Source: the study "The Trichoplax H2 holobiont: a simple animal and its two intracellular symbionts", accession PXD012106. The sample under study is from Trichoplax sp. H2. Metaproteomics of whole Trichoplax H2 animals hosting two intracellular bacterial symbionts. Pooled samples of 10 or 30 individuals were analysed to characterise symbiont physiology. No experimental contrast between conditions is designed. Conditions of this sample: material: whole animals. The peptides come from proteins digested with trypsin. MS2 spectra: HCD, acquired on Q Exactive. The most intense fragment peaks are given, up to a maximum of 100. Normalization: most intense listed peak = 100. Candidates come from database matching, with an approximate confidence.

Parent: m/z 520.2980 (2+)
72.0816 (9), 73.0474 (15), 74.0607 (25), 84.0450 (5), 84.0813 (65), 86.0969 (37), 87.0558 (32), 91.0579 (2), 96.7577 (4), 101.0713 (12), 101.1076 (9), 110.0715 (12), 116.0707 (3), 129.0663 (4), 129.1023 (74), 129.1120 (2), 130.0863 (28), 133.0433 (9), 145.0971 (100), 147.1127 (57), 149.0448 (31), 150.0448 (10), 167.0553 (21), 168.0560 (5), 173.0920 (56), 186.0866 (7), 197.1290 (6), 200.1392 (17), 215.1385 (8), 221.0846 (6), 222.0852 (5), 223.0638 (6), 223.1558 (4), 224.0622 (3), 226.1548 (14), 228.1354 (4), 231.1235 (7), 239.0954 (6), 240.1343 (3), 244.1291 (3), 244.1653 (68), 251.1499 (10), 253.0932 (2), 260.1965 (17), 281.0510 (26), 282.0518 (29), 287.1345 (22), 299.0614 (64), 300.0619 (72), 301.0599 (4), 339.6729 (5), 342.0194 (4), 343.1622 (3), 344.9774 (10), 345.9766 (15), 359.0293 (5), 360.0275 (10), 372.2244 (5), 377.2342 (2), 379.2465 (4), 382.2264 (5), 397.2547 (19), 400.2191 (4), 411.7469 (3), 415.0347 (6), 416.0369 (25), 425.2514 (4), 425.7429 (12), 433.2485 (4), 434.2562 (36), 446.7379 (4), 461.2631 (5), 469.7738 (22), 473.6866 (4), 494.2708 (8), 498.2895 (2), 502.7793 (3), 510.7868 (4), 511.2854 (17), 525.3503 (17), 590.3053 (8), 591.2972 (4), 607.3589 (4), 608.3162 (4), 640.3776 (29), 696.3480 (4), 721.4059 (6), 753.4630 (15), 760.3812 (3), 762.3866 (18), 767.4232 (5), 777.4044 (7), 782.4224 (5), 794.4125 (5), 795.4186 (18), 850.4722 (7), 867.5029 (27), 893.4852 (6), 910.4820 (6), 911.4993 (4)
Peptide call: TANIDKHIK
Est. probability: 99%
Next best: none
Modifications: none | Molecular formula: C45H78N14O14 | Calculated monoisotopic mass: 1038.5822 Da | Precursor mass error: -0.7 ppm | Cleavages seen: 8 of 8 | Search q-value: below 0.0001 | Neutral mass: 1038.581 Da | Order not fixed by the main ion series: none
Ions assigned: 147.1127 y1; 260.1965 y2; 397.2547 y3; 525.3503 y4; 640.3776 y5; 753.4630 y6; 377.2342 y6²⁺; 867.5029 y7; 434.2562 y7²⁺; 469.7738 y8²⁺; 173.0920 b2; 287.1345 b3; 400.2191 b4; 893.4852 b8; 129.1023 y1-H2O; 130.0863 y1-NH3; 379.2465 y3-H2O; 850.4722 y7-NH3; 425.2514 y7-H2O²⁺; 425.7429 y7-NH3²⁺; 461.2631 y8-NH3²⁺; 762.3866 b7-H2O; 74.0607 a1; 145.0971 a2; 372.2244 a4; 343.1622 NID internal; 494.2708 IDKH internal; 84.0813 imm(K-NH3); 86.0969 imm(L/I); 87.0558 imm(N); 101.1076 imm(K); 110.0715 imm(H)